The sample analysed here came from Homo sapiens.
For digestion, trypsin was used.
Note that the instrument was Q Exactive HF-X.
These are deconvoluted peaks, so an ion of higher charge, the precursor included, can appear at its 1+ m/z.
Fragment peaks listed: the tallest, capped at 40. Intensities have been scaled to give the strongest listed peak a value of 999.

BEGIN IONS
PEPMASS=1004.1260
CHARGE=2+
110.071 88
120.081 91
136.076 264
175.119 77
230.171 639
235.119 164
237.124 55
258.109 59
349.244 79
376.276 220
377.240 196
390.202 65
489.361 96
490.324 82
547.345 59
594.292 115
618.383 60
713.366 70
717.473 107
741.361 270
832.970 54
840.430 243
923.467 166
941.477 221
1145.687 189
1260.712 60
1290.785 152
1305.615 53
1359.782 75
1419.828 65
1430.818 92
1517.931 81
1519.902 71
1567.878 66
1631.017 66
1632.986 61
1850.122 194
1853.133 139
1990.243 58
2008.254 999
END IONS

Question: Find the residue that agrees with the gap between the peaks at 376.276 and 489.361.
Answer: Observed 113.085, residue mass 113.084, matched to leucine or isoleucine (L/I).

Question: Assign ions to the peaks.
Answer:
376.28,y1 +K[TMT6plex]
489.36,y2 +L
717.47,y4 +EV
1517.93,y10
1631.02,y11 +L
377.24,b1 +[TMT6plex]-F
490.32,b2 +L
547.35,b3 +G
618.38,b4 +A
1290.79,b8
1419.83,b9 +E
349.24,a1
120.08,imm F
230.17,tag ion

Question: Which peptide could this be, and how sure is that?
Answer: [TMT6plex]-FLGASLK[TMT6plex]DEVLK[TMT6plex] (prob. 0.99)

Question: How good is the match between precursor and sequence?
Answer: Since the calculated m/z is 1004.1265, the error works out to -0.5 ppm.

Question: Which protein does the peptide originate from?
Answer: Small ribosomal subunit protein uS5 (RPS2, P15880), residues 97 to 108.